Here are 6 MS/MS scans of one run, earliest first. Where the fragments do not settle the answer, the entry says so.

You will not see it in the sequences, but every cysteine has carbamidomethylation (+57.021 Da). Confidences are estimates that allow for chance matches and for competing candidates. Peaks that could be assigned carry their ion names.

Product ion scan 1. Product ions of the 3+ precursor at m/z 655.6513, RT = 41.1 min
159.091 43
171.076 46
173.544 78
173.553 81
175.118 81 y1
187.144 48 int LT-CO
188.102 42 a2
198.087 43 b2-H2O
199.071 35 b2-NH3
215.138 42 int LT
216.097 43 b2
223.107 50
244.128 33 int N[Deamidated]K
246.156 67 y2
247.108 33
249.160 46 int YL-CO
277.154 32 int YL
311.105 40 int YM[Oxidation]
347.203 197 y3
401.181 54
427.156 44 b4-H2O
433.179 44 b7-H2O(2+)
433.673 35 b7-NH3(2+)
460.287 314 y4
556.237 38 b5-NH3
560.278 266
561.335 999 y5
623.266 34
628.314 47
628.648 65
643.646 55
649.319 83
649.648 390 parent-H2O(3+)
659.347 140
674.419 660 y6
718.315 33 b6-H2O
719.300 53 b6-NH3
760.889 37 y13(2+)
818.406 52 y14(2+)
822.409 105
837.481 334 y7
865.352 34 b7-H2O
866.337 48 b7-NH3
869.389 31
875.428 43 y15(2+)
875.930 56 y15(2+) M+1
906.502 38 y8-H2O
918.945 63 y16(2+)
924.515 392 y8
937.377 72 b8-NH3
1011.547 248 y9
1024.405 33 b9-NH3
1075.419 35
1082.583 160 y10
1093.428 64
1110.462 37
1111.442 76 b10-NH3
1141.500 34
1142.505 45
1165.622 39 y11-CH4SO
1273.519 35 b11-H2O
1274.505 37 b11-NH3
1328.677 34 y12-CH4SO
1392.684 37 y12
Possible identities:
* QSNN[Deamidated]KYM[Oxidation]ASSYLTLTAR: good, 90%
* QSN[Deamidated]NKYM[Oxidation]ASSYLTLTAR: speculative, 5%
The doubt is over which residue is modified.
Mods: deamidation on N4 and oxidation on M7
Precursor mass error: +0.6 ppm
Backbone bonds with an ion: 15 of 16
Precursor neutral mass: 1963.932 Da
Order taken from the database: Y6-M7

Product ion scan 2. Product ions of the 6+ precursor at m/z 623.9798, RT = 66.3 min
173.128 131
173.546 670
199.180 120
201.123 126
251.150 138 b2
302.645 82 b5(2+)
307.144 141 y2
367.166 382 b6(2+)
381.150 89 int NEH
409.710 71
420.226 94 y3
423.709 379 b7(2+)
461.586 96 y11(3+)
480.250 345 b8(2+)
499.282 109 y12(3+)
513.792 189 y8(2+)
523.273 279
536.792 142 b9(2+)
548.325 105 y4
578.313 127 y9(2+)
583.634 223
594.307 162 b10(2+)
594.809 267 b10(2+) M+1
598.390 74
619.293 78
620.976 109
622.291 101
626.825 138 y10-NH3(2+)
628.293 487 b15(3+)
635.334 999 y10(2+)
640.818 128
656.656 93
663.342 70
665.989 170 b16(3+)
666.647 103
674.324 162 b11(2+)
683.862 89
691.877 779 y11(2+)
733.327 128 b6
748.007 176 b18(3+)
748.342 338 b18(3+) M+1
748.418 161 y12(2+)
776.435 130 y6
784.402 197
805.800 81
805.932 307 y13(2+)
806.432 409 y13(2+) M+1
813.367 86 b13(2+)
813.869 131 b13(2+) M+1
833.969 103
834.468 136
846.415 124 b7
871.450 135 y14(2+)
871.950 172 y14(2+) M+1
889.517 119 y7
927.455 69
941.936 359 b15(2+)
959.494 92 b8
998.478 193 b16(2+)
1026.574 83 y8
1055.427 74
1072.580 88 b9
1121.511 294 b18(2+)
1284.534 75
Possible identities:
* HLESHELLLDCYDKEIMDILNEHLLDKLCK with an M+2 precursor: firm, 99%
Mods: only the fixed ones
Backbone bonds with an ion: 22 of 29
Protein: WASH complex subunit 4 (Washc4, Q3UMB9)
Precursor neutral mass: 3737.835 Da (M+2 peak)
Order taken from the database: H1-L2, E3-H5, Y12-D13, K14-E15, L25-D26, C29-K30

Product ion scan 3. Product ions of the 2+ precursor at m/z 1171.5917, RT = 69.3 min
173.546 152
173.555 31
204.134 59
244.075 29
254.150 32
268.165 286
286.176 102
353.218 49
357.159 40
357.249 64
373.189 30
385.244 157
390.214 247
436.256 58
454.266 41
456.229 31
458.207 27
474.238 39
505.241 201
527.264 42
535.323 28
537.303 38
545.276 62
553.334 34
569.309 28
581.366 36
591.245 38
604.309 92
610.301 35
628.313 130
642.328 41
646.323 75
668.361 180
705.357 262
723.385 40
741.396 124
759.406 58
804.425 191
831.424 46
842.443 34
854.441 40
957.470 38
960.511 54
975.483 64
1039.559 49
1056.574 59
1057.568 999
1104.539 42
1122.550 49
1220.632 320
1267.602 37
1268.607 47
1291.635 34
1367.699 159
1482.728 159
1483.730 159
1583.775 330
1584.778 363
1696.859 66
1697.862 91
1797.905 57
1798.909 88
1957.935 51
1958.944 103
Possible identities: no peptide assigned
Precursor neutral mass: 2341.169 Da

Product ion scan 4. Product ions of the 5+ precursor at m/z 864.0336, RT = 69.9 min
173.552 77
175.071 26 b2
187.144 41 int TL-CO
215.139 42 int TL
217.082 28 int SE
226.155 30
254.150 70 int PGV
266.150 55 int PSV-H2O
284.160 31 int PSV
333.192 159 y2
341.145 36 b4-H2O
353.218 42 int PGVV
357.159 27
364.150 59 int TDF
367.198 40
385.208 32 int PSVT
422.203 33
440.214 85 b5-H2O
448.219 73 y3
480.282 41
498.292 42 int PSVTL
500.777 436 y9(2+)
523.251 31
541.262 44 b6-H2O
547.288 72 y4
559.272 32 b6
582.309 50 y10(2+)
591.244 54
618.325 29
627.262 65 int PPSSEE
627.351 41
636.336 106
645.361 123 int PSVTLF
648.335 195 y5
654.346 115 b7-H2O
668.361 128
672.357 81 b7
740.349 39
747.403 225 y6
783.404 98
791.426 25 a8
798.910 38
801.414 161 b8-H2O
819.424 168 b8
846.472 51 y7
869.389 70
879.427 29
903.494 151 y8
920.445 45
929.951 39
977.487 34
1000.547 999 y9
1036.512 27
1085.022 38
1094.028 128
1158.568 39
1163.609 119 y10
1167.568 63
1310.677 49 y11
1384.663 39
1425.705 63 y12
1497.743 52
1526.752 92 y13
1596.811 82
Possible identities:
* SSPSVTLFPPSSEELETNKATLVCTITDFYPGVVTVDWK with an M+1 precursor: good, 90%
Mods: only the fixed ones
Backbone bonds with an ion: 16 of 38
Precursor neutral mass: 4315.132 Da (M+1 peak)
Order taken from the database: P3-T6, P9-I26, W38-K39

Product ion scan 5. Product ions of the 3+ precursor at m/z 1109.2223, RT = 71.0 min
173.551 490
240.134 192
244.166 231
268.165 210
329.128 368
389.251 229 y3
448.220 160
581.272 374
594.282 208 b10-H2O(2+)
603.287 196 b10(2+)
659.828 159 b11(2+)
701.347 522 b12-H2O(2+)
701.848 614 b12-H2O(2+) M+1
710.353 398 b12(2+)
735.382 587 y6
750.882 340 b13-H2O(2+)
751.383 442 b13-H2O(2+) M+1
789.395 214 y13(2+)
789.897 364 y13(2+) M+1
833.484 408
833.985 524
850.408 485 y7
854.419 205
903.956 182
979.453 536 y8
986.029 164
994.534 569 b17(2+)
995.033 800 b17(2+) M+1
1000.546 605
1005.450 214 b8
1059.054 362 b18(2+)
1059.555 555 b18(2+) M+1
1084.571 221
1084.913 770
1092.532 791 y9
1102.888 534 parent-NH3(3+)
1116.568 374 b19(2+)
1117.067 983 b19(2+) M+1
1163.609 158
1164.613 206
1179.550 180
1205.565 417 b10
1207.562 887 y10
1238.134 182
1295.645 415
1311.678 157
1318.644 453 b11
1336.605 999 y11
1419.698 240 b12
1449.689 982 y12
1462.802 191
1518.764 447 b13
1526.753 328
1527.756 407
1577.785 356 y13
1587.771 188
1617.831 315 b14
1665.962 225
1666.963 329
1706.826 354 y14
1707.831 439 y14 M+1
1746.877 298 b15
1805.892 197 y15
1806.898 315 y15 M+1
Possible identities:
* MLCRDTVESLITVVEKLEDLEDCSVLTR with an M+2 precursor: firm, 99%
Mods: only the fixed ones
Backbone bonds with an ion: 15 of 27
Protein: Cis-aconitate decarboxylase (Acod1, P54987)
Precursor neutral mass: 3324.645 Da (M+2 peak)
Order taken from the database: M1-E8, S9-L10, C23-V25, L26-R28

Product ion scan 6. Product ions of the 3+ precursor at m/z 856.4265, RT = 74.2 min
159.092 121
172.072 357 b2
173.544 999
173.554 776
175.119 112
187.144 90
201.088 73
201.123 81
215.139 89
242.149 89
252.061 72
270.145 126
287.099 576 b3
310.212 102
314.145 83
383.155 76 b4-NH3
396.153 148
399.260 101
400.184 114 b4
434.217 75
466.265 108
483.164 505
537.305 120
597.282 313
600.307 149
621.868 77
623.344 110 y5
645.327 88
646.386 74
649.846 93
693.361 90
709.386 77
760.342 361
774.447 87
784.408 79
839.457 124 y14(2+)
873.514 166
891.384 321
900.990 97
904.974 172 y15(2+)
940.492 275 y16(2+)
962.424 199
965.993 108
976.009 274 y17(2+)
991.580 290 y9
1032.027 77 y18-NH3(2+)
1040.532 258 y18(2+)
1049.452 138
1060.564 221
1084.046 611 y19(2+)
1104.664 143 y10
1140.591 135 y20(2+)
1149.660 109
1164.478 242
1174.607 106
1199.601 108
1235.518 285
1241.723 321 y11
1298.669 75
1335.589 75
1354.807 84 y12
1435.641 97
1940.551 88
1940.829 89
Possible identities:
* NGDLSEAAMCYIHIAALIAEYLK with an M+1 precursor: firm, 99%
Mods: only the fixed ones
Backbone bonds with an ion: 13 of 22
Protein: Dedicator of cytokinesis protein 10 (Dock10, Q8BZN6)
Precursor neutral mass: 2566.258 Da (M+1 peak)
Order taken from the database: N1-G2, C10-Y11, A15-I18, A19-K23

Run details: This one is from Mus musculus. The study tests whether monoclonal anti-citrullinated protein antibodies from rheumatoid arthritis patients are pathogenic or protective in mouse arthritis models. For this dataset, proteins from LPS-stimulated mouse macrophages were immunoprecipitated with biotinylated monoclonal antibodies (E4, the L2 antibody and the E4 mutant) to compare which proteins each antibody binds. LPS-stimulated macrophage membrane/cytosolic protein extract immunoprecipitated with biotinylated antibodies on streptavidin beads; DTT/iodoacetamide, trypsin digestion, C18 desalting; nanoLC C18 50 cm, 80 min gradient, Orbitrap Fusion Lumos. Experimental condition: material: macrophage protein extract; treatment: LPS stimulation overnight; dose: 500 ng/ml LPS; extract: immunoprecipitation with biotinylated monoclonal antibody. The protease used was trypsin. MS instrument: Orbitrap Fusion Lumos | fragmentation: HCD.